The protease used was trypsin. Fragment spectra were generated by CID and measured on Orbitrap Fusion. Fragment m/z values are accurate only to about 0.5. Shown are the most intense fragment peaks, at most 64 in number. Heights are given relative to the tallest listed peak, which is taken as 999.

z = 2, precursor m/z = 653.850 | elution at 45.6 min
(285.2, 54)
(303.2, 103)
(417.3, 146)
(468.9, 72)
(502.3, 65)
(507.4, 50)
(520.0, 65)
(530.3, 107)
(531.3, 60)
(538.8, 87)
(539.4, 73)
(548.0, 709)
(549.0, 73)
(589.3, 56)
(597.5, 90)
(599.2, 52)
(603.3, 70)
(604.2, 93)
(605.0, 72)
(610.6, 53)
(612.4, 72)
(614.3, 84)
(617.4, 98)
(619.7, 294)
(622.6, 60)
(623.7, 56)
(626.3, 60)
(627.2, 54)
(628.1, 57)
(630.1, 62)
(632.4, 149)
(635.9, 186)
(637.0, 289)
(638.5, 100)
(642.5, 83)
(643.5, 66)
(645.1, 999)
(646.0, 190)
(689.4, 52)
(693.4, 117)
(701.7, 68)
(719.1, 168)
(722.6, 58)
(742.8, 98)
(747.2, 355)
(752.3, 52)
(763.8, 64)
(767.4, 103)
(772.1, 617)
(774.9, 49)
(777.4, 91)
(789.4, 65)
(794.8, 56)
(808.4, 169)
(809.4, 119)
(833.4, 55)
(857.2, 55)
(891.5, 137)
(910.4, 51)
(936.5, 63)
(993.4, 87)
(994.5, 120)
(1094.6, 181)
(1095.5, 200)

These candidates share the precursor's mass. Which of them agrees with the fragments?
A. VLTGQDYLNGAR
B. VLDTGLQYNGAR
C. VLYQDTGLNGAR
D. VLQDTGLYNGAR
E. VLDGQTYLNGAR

VLTGQDYLNGAR, option A.

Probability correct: 0.99
Matched peaks:
m/z 303.2: y3
m/z 417.3: y4
m/z 530.3: y5
m/z 693.4: y6
m/z 808.4: y7
m/z 936.5: y8
m/z 468.9: y8²⁺
m/z 993.4: y9
m/z 1094.6: y10
m/z 548.0: y10²⁺
m/z 614.3: b6
m/z 777.4: b7
m/z 285.2: y3-H2O
m/z 538.8: y10-H2O²⁺
m/z 645.1: prec-H2O²⁺